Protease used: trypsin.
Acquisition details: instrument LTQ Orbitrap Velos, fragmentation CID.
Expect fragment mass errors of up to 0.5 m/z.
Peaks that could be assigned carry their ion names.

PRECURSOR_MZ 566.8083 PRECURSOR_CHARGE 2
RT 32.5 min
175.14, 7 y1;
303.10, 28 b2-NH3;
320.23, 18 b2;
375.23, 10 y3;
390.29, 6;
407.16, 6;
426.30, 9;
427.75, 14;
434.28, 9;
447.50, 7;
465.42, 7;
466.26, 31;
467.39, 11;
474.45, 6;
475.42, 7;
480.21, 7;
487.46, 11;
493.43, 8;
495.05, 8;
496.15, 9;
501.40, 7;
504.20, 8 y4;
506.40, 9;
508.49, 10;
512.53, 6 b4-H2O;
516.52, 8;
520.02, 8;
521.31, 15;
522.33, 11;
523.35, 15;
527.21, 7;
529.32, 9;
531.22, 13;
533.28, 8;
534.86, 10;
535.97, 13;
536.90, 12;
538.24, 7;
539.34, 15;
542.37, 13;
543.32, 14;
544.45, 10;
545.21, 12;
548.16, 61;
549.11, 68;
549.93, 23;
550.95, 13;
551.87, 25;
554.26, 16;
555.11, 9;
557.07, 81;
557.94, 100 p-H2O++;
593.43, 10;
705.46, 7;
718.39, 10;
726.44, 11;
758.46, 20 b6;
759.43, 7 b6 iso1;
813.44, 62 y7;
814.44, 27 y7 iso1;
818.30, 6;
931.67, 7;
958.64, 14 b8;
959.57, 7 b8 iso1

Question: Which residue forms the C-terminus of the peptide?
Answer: R (arginine).

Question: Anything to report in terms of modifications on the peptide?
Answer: None.

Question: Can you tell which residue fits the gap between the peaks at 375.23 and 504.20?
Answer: The gap comes to 128.97. The residue that fits is glutamate (E), residue mass 129.04.

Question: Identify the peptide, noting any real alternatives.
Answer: YRPLVEAER (90%)

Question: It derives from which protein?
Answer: DsbA family protein (JK351_00690, A0A8T5CTJ4), residues 182 to 190; it is shared, with other genes numbering 2.